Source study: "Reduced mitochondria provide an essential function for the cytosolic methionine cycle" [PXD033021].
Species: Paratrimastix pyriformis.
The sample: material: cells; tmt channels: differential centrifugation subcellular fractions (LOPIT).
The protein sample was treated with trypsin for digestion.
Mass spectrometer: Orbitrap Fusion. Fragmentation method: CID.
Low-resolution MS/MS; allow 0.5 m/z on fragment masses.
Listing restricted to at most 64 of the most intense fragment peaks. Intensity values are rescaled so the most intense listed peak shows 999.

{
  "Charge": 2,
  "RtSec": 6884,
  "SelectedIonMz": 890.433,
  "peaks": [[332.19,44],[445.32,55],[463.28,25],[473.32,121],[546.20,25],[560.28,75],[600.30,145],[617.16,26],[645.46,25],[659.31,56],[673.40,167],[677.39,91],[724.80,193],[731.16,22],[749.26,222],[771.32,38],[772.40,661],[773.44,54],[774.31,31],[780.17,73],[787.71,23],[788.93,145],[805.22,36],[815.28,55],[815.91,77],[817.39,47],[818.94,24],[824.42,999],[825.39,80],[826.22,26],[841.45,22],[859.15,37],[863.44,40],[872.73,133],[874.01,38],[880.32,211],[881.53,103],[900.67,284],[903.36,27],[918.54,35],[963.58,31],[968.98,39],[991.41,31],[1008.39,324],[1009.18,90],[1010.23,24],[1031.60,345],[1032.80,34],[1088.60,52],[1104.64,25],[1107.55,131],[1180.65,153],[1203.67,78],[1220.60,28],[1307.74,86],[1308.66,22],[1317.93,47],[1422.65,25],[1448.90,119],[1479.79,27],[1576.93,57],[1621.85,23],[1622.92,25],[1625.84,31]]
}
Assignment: (tmt)-SGVSLVQMGDNMQAN
ID confidence: 0.99
Next best: none close
PTMs: a TMT 6/10/11-plex tag on the N-terminus | Matched intensity: 49% | Source protein: Polypyrimidine tract-binding protein 3 (PAPYR_406, A0ABQ8UZY9) | Location: 280-294 | Neutral mass: 1778.851 Da
Peaks accounted for:
332.19: y3+
445.32: a3+
463.28: y4+
473.32: b3+
645.46: a5+
673.40: b5+
749.26: y7+
772.40: b6+
773.44: b6+ 13C
880.32: y8+
900.67: b7+
991.41: y9-NH3+
1008.39: y9+
1031.60: b8+
1088.60: b9+
1107.55: y10+
1203.67: b10+
1220.60: y11+
1307.74: y12+
1308.66: y12+ 13C
1448.90: b12+
1576.93: b13+